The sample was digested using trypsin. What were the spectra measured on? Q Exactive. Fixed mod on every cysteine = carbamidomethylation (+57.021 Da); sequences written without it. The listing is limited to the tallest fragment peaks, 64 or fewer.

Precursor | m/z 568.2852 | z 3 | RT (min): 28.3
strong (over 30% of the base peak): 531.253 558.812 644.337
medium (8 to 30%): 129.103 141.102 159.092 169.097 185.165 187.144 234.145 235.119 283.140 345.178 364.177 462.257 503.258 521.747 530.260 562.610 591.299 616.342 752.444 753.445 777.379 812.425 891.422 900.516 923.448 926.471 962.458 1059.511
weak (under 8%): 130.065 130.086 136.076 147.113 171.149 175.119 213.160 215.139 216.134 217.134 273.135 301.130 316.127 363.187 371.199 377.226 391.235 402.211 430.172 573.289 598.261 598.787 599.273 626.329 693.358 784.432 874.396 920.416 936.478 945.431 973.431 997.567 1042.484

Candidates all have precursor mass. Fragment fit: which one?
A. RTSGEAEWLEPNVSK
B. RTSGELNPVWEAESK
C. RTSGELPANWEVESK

The answer is C. The matched b and y ions number 5 for A, 10 for B and 16 for C.

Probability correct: 99%
Explained peaks: 129.103 y1-H2O+ | 130.086 y1-NH3+ | 141.102 int(PA-CO) | 147.113 y1+ | 159.092 immonium W | 169.097 int(PA) | 216.134 y2-H2O+ | 234.145 y2+ | 273.135 int(NW-CO) | 283.140 int(PAN) | 301.130 int(NW) | 316.127 int(WE) | 345.178 y3-H2O+ | 363.187 y3+ | 371.199 b7++ | 402.211 b4+ | 430.172 int(NWE) | 462.257 y4+ | 503.258 a5+ | 521.747 y9-NH3++ | 530.260 y9++ | 531.253 b5+ | 562.610 precursor-NH3+++ | 573.289 y5-H2O+ | 591.299 y5+ | 598.261 int(PANWE) | 616.342 a6+ | 626.329 b6-H2O+ | 644.337 b6+ | 777.379 y6+ | 784.432 a8+ | 812.425 b8+ | 874.396 y7-NH3+ | 891.422 y7+ | 926.471 b9+ | 945.431 y8-NH3+ | 962.458 y8+ | 1042.484 y9-NH3+ | 1059.511 y9+